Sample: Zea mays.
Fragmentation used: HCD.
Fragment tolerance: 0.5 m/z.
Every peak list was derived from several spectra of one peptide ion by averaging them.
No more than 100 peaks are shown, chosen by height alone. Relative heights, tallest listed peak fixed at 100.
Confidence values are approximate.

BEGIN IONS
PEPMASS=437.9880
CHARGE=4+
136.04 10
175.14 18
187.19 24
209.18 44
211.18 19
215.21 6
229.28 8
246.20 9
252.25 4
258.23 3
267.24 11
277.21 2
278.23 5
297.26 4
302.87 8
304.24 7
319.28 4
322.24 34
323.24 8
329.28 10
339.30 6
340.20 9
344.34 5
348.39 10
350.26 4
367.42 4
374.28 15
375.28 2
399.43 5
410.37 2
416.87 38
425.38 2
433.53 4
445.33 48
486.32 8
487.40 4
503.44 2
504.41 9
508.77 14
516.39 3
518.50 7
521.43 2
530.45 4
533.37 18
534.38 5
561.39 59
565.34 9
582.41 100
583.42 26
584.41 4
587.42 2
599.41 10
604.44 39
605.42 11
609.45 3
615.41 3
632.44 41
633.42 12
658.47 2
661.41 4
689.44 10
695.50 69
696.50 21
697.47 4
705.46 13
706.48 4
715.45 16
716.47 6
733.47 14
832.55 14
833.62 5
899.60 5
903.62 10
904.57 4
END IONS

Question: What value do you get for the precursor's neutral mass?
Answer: In daltons, 1747.923, from (m/z − 1.00728) × 4.

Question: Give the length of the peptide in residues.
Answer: 16 residues long.

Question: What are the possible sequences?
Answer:
1. AREFGATLAHLHAQAR, probability 99%

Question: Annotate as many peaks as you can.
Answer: 175.14 -> y1, 211.18 -> b2-NH3, 246.20 -> y2, 329.28 -> a3, 339.30 -> b3-H2O, 348.39 -> y6++, 374.28 -> y3, 375.28 -> y3 isotope, 416.87 -> y7++, 445.33 -> y4, 486.32 -> b4-H2O, 504.41 -> b4, 533.37 -> a5, 561.39 -> b5, 565.34 -> y5-NH3, 582.41 -> y5, 583.42 -> y5 isotope, 604.44 -> a6, 615.41 -> b6-NH3, 632.44 -> b6, 633.42 -> b6 isotope, 695.50 -> y6, 696.50 -> y6 isotope, 705.46 -> a7, 715.45 -> b7-H2O, 733.47 -> b7, 832.55 -> y7, 833.62 -> y7 isotope, 899.60 -> b9-H2O, 903.62 -> y8, 904.57 -> y8 isotope

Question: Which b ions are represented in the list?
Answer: b4, b5, b6 and b7.